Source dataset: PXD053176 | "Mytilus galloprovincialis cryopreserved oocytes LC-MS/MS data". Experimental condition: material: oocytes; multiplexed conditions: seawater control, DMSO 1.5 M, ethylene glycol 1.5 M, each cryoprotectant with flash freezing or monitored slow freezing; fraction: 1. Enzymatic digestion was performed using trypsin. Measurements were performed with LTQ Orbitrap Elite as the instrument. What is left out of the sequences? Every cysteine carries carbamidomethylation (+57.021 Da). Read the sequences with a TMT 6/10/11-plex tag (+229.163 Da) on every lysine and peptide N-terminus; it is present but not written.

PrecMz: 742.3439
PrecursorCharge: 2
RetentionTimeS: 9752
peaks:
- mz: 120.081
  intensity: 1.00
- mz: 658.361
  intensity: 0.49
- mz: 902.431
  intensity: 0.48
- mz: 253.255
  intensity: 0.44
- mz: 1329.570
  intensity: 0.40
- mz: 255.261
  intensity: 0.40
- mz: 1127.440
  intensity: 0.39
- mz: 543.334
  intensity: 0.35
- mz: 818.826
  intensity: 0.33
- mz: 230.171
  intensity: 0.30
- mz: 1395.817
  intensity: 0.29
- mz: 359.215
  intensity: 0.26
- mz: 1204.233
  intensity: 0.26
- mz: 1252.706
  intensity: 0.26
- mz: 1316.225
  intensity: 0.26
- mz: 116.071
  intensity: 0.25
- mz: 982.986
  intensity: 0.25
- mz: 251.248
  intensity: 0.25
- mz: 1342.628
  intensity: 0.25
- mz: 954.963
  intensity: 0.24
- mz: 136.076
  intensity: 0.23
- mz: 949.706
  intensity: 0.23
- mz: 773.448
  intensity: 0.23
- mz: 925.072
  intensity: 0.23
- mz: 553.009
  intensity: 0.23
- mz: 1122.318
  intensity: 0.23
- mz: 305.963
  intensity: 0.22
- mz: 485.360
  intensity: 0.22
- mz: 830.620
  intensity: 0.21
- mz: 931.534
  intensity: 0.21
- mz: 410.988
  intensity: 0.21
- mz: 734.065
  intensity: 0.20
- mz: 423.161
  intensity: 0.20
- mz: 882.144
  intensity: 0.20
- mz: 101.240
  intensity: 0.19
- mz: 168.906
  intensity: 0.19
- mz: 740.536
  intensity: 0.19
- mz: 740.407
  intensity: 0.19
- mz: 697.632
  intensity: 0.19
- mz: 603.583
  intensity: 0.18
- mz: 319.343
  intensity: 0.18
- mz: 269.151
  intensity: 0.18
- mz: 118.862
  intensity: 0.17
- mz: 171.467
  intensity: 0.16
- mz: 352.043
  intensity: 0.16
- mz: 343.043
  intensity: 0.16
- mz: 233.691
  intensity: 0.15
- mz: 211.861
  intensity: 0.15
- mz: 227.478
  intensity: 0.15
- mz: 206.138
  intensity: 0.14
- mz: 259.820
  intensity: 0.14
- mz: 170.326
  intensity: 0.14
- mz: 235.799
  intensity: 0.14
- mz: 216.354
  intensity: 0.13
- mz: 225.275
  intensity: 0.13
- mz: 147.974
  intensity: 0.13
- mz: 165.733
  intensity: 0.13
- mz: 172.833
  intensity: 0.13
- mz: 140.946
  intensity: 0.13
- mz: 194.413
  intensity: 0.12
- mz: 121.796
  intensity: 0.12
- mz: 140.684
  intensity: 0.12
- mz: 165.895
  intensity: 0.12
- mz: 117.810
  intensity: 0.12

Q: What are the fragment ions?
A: y1 116.071, b1 359.215, b3 543.334, b4 658.361, b6 902.431, immonium F 120.081, intact tag 230.171

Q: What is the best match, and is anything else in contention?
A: EIADEDFDGFP
Chance of being right: 99%
Lower-ranked matches: n/a

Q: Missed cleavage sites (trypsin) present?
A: No site was missed.

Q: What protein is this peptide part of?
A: 26S proteasome regulatory subunit RPN3 (MGAL_10B088474, A0A8B6GHX0), residues 530 to 540.

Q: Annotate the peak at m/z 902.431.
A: m/z 902.431 is identified as b6, representing the first 6 residues (EIADED), charge 1+.

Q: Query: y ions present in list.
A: y1.